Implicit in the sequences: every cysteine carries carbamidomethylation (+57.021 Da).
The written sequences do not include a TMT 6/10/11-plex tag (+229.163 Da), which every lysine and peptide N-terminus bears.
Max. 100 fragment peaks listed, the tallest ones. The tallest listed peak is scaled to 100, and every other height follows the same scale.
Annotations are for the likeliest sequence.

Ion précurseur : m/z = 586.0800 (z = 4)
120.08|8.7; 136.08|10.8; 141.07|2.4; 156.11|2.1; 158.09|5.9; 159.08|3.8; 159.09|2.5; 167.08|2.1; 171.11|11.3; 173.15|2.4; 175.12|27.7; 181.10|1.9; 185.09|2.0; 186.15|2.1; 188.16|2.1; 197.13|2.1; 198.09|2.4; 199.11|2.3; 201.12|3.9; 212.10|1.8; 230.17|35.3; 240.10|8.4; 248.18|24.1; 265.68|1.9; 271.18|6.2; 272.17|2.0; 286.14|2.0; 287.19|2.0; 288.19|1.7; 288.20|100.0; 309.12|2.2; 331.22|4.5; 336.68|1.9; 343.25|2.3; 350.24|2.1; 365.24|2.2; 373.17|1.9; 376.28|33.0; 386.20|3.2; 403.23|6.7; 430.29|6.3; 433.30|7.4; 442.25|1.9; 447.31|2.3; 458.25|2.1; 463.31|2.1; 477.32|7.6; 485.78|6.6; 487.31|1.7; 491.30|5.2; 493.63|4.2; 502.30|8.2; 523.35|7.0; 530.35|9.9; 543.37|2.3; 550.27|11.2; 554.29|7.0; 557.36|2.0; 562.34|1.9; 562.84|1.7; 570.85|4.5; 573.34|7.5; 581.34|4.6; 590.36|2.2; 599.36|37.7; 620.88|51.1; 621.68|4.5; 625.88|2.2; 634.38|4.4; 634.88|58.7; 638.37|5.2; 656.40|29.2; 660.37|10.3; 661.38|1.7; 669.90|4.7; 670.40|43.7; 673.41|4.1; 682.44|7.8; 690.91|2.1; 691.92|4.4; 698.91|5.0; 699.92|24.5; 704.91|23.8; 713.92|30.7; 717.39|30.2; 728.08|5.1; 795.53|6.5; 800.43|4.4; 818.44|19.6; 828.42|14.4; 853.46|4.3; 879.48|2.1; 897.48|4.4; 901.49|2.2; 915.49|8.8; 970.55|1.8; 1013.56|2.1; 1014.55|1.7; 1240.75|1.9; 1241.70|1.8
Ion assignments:
y2: 288.20
b11^2: 634.88
b12^2: 670.40
b10^2: 599.36
tag ion: 230.17
b13^2: 713.92
y7: 717.39
y1: 175.12
b13-H2O^2: 704.91
y8: 818.44
internal AV: 171.11
y6: 660.37
y9: 915.49
y4: 502.30
b4-NH3: 682.44
y5: 573.34
y3: 403.23
b5-NH3: 795.53
b2: 430.29
y2-NH3: 271.18
y1-NH3: 158.09
b1: 331.22
b9^2: 570.85
y9-H2O: 897.48
y8-H2O: 800.43
internal AS: 159.08
y3-NH3: 386.20
internal AS-H2O: 141.07
internal PT: 199.11
b3: 543.37
b11-H2O^2: 625.88
b10-H2O^2: 590.36
internal PS-H2O: 167.08
y9^2: 458.25
b4^2: 350.24
internal SPT: 286.14
internal PS: 185.09
internal PT-H2O: 181.10
internal SAVD: 373.17
Call: TVIRLPSGSGAASPTGSAVDIR
ID confidence: very strong, 99%
Alternatives: none in contention
Error: -2.4 ppm
Bond coverage: 17 of 21
Species: Homo sapiens
Observed mass: 2340.291 Da

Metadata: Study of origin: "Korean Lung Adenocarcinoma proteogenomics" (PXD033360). This one is from Homo sapiens. Sample details: material: lung tissue; clinical group: never-smoker lung adenocarcinoma without EGFR or ALK alteration; extract: tryptic peptides, high-pH reversed-phase fraction, global proteome; fraction: 10. Digestion was done with trypsin. Instrument and fragmentation method: Q Exactive, HCD.